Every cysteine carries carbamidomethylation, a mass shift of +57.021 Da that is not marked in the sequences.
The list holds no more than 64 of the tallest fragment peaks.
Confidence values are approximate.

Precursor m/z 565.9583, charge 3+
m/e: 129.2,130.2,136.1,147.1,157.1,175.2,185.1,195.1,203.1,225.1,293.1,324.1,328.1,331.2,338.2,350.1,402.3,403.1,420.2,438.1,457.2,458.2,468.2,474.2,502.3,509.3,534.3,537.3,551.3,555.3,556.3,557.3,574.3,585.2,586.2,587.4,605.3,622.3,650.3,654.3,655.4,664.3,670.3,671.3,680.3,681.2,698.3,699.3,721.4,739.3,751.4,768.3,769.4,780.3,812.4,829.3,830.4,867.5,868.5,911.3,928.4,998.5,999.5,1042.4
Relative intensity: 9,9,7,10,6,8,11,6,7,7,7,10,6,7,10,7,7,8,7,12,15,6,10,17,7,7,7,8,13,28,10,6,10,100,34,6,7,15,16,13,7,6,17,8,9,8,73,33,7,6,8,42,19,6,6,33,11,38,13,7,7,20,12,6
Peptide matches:
  HGFDQIMVNVSHLAK (confidence 99%)
Chemical formula: C75H118N22O21S; Matched intensity: 66%; Cleavages seen: 11 of 14; Source protein: UTP--glucose-1-phosphate uridylyltransferase (cugP, Q116R9); Residues: 44-58; Residues whose order the peaks leave open: H1-G2, F3-D4, L13-A14
Peak assignments: 147.1: y1, 195.1: b2, 293.1: b5^2, 324.1: b3-18, 331.2: y3, 457.2: b4, 458.2: b4 13C, 468.2: y4, 537.3: y5-18, 555.3: y5, 585.2: b5, 586.2: b5 13C, 654.3: y6, 655.4: y6 13C, 680.3: b6-18, 698.3: b6, 699.3: b6 13C, 751.4: y13^2 or y7-17, 768.3: y7, 769.4: y7 13C, 829.3: b7, 830.4: b7 13C, 867.5: y8, 868.5: y8 13C, 911.3: b8-17, 928.4: b8, 998.5: y9, 999.5: y9 13C, 1042.4: b9

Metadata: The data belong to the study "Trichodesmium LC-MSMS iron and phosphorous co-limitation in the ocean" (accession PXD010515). Biological source: Trichodesmium erythraeum IMS101. The sample: strain: IMS101. Proteins were subjected to digestion with trypsin. Acquired on Orbitrap Fusion. Fragment tolerance: 0.5 m/z.